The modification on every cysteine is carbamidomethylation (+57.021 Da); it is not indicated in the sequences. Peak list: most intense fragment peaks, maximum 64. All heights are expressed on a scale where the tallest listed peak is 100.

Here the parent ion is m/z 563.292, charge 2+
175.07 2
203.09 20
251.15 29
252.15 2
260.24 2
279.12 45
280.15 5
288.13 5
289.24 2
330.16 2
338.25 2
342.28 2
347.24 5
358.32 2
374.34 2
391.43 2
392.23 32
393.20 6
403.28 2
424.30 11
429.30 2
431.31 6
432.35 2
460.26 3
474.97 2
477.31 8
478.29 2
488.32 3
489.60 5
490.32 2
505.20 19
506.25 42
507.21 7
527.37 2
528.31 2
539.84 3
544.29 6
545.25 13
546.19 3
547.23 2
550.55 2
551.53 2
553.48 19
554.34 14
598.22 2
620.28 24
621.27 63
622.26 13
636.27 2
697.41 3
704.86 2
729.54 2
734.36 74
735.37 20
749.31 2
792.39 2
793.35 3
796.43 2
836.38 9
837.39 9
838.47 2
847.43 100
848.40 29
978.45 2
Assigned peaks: 175.07 (y1 +R); 506.25 (y4 +PAY); 621.27 (y5 +D); 734.36 (y6 +L); 847.43 (y7 +I); 424.30 (y7++); 978.45 (y8 +M); 279.12 (b2 +FM); 392.23 (b3 +I); 505.20 (b4 +L); 620.28 (b5 +D); 251.15 (a2); 477.31 (a4); 393.20 (b3 isotope); 507.21 (y4 isotope); 622.26 (y5 isotope); 735.37 (y6 isotope); 848.40 (y7 isotope)
Proposed sequence: FMILDPAYR
Posterior probability: 0.99
Modified residues: none
Calculated monoisotopic mass: 1124.5689 Da
Explained intensity: 74%
Cleavages seen: 6 of 8
Residues the ladder does not order: P6-Y8

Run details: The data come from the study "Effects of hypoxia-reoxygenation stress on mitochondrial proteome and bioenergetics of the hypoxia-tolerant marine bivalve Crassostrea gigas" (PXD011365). Sample origin: Magallana gigas. Proteolysis was carried out with trypsin. Fragment masses are of low resolution, good to about 0.5 m/z.